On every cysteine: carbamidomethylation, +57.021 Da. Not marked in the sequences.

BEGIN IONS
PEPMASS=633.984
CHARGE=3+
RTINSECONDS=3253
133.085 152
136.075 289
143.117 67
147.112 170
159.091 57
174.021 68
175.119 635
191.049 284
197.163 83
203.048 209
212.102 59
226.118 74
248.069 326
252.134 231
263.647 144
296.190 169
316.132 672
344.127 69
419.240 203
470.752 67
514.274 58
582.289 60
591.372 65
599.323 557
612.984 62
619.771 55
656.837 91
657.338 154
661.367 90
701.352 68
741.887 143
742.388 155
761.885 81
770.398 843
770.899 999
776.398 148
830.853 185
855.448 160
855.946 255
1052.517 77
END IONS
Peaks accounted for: [(175.119, "y1 +R"), (591.372, "y4 +IFR"), (296.190, "y4^2"), (470.752, "y7^2 +FSD"), (599.323, "y9^2 +KE"), (656.837, "y10^2 +D"), (741.887, "y12^2 +GL"), (770.398, "y13^2 +G"), (855.448, "y15^2 +GI"), (191.049, "b1 +[+43.0058]-M[+15.9949]"), (248.069, "b2 +G"), (776.398, "y6-NH3"), (1052.517, "y8-NH3"), (761.885, "y13-NH3^2"), (742.388, "y12^2 M+1"), (770.899, "y13^2 M+1"), (855.946, "y15^2 M+1")]
Proposed sequence: [+43.0058]-M[+15.9949]GIGGLDKEFSDIFRR
Confidence: 99%
Mods: carbamylation on the N-terminus and oxidation on M1
Calculated monoisotopic mass: 1898.9309 Da
Neutral mass: 1898.930 Da

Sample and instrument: Sampled organism(s): Homo sapiens. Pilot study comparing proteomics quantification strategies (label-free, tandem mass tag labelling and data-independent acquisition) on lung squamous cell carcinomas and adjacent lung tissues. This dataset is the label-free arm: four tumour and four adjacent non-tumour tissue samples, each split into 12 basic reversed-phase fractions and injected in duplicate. Sample conditions: material: lung tissue; clinical group: lung squamous cell carcinoma tumor; method: label-free LC-MS/MS, Q Exactive, basic reversed-phase fractionation; fraction: bRPLC fraction 12. Digest: trypsin. The fragments were produced by HCD.